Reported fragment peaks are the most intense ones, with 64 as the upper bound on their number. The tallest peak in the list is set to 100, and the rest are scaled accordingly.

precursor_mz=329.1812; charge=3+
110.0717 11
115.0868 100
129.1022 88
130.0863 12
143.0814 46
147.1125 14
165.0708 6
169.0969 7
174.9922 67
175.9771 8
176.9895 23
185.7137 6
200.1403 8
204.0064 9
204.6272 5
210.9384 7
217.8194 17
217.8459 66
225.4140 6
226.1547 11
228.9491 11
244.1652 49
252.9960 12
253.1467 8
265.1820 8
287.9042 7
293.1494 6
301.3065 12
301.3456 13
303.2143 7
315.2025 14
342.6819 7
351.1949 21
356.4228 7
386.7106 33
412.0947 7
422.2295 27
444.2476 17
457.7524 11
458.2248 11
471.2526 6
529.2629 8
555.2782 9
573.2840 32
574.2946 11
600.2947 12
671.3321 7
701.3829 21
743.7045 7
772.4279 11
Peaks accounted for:
  115.0868 a2
  129.1022 y1-H2O
  130.0863 y1-NH3
  143.0814 b2
  147.1125 y1
  169.0969 internal AP
  200.1403 internal AK
  226.1547 y2-H2O
  244.1652 y2
  315.2025 y3
  342.6819 y6-NH3++
  351.1949 y6++
  386.7106 y7++
  422.2295 y8++
  444.2476 y4
  457.7524 y9++
  458.2248 internal AKEE
  555.2782 y5-H2O
  573.2840 y5
  671.3321 b7
  701.3829 y6
  772.4279 y7
Peptide: AAAAKEEAPK, probability 0.99
PTMs: none
Formula: C42H72N12O15
Mass error: -2.3 ppm
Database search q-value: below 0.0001
Source protein: Brain acid soluble protein 1 (Basp1, Q91XV3)
Residues: 77-86
Protein's organism: Mus musculus
Precursor neutral mass: 984.522 Da
Order not shown by the fragments: none

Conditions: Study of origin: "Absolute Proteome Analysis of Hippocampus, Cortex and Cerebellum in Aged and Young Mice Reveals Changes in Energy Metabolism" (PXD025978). Material from Mus musculus was analysed. The sample: strain: C57BL/10J; extract: SDS lysate, MED FASP LysC and trypsin digest. Protein cleavage by trypsin. Instrument: Q Exactive HF (fragmentation by HCD).